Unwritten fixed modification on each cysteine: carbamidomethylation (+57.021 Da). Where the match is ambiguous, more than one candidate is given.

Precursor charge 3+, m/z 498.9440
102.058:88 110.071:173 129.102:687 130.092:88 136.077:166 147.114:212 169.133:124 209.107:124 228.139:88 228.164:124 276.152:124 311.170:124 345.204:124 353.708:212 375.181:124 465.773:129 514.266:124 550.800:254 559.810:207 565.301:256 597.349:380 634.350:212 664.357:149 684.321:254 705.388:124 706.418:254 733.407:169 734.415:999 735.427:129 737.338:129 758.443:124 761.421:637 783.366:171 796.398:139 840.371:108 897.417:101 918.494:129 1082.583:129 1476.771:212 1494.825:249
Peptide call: NLNRVHPVSTMVK (0.99)
Modified residues: none
Elemental formula: C64H111N21O18S
Intensity explained: 58%
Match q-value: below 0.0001
Observed mass: 1493.810 Da
Fragment ions:
- b6, 734.415
- y1-H2O, 129.102
- y7, 761.421
- b5, 597.349
- y5, 565.301
- b10-H2O^2, 550.800
- a6, 706.418
- precursor, 1494.825
- y1, 147.114
- y11^2, 634.350
- b10^2, 559.810
- imm. H, 110.071
- y6, 664.357
- b8^2, 465.773
- b2, 228.139

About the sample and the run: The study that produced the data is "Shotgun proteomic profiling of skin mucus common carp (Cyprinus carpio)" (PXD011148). The sample derives from Cyprinus carpio. Conditions of this sample: material: skin mucus; treatment: Ichthyophthirius multifiliis exposure by cohabitation; time: 9 days post-exposure; group: exposed 9 days. Proteolysis was carried out with trypsin. Measured on TripleTOF 5600.